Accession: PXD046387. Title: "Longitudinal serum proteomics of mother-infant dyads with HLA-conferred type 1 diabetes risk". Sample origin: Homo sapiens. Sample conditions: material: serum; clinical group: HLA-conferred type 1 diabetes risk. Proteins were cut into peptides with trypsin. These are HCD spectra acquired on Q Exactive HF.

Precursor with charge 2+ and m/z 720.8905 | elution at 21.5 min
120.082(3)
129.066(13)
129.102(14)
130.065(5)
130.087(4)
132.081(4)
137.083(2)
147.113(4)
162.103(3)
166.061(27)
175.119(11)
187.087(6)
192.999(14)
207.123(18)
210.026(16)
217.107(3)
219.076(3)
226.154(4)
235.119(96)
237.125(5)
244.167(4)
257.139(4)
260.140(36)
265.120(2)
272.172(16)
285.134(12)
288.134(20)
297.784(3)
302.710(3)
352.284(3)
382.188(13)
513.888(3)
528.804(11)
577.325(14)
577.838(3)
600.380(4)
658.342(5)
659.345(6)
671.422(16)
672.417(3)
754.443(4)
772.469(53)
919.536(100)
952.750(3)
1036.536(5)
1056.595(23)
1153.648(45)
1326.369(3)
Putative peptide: TWPHFTATVKPR (99%)
PTMs: none; Chemical formula: C68H101N19O16; Monoisotopic mass: 1439.7674 Da; Mass error: -0.6 ppm; Intensity explained: 74%; Cleavages seen: 8 of 11; Protein: N-acetylmuramoyl-L-alanine amidase (PGLYRP2, Q96PD5); Protein positions: 541-552; Measured neutral mass: 1439.766 Da; Residues whose order the peaks leave open: T1-W2, T8-K10
Explained peaks:
| m/z | ion |
|---|---|
| 919.536 | y8 |
| 235.119 | internal PH |
| 772.469 | y7 |
| 1153.648 | y10 |
| 260.140 | a2 |
| 1056.595 | y9 |
| 288.134 | b2 |
| 207.123 | internal PH-CO |
| 671.422 | y6 |
| 272.172 | y2 |
| 577.325 | y10^2+ |
| 382.188 | internal PHF |
| 285.134 | internal HF |
| 528.804 | y9^2+ |
| 175.119 | y1 |
| 226.154 | internal KP |
| 600.380 | y5 |
| 257.139 | internal HF-CO |
| 120.082 | imm(F) |